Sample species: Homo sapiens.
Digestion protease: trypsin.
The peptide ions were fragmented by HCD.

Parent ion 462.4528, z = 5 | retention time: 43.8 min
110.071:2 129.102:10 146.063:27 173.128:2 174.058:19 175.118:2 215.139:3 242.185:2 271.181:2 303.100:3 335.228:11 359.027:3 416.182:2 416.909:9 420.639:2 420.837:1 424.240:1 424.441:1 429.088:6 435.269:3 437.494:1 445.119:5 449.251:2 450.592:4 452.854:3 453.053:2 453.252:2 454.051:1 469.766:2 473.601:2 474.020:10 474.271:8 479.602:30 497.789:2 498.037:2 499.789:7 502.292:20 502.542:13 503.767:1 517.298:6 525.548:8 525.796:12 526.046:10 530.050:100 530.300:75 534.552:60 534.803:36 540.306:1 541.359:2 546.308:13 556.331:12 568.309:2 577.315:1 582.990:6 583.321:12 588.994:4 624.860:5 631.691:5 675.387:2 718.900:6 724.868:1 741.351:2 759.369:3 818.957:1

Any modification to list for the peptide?
Yes. To report: acetylation on the N-terminus.

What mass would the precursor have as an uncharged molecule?
The expression (m/z − 1.00728) × 5 evaluates to 2307.228 Da.

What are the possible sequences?
[Acetyl]-MELKQSLSTHLEAEKPLRR
Estimated probability: 99%
Alternative assignments: nothing close

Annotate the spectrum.
110.071: imm H
146.063: a1
174.058: b1
175.118: y1
271.181: y4++
303.100: b2
335.228: y5++
416.182: b3
416.909: y10+++
435.269: y7++
450.592: y11+++
479.602: y12+++
499.789: y8++
517.298: y13+++
541.359: y4
546.308: y14+++
556.331: y9++
588.994: y15+++
624.860: y10++
631.691: y16+++
675.387: y11++
718.900: y12++
741.351: b6-H2O
759.369: b6
818.957: y14++

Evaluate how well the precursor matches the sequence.
From the calculated m/z, 462.4547, an error of -4.0 ppm follows.

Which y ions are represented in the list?
y1, y4, y5, y7, y8, y9, y10, y11, y12, y13, y14, y15 and y16.

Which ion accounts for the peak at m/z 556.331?
The peak at m/z 556.331 is assigned to y9++, which represents the last 9 residues (LEAEKPLRR), charge 2+.